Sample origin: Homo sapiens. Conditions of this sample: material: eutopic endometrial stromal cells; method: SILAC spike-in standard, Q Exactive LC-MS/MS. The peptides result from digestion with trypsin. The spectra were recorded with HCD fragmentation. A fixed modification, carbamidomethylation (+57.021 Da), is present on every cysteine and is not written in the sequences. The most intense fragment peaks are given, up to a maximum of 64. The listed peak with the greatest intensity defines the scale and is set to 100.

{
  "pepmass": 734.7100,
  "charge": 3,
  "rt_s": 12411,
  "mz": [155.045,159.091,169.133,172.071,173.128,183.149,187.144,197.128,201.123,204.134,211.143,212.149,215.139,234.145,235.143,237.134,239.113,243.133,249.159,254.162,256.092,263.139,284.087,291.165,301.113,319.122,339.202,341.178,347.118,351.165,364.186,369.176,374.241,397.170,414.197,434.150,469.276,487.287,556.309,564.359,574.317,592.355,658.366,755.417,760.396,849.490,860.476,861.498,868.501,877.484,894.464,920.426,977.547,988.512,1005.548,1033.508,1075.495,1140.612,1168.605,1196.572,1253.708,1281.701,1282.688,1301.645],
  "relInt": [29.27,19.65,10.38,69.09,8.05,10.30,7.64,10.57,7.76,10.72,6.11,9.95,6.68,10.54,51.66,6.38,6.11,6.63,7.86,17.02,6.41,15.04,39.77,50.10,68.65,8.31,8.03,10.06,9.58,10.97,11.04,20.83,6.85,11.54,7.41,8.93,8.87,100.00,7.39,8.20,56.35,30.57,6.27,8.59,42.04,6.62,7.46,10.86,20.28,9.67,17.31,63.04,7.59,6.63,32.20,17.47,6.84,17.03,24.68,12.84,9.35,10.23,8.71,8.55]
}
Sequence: GNELPRPIQYLCWSPVGSK via the M+1 peak
P(correct): 90%
Calculated mass: 2200.1099 Da
Bond coverage: 12 of 18
Source protein: Prolyl endopeptidase FAP (FAP, Q12884)
Taxon: Homo sapiens
Neutral mass: 2201.108 Da (M+1 peak)
Annotated peaks: b2-NH3 (155.045); imm(W) (159.091); int PV-CO (169.133); b2 (172.071); int LP-CO (183.149); int PV (197.128); int LP (211.143); int EL-CO (215.139); y2 (234.145); y5-H2O++ (235.143); int EL (243.133); int PR (254.162); b3-NH3 (284.087); y3 (291.165); b3 (301.113); int CW-CO (319.122); int PIQ (339.202); int SPVG (341.178); int CW (347.118); b4-NH3 (397.170); b4 (414.197); int CWS (434.150); y5-H2O (469.276); y5 (487.287); y6-H2O (556.309); y6 (574.317); int PRPIQ (592.355); int PRPIQY (755.417); y7 (760.396); a8 (849.490); b8 (877.484); y15++ (894.464); y8 (920.426); a9 (977.547); b9-NH3 (988.512); b9 (1005.548); y9 (1033.508); a10 (1140.612); b10 (1168.605); y10 (1196.572); b11 (1281.701)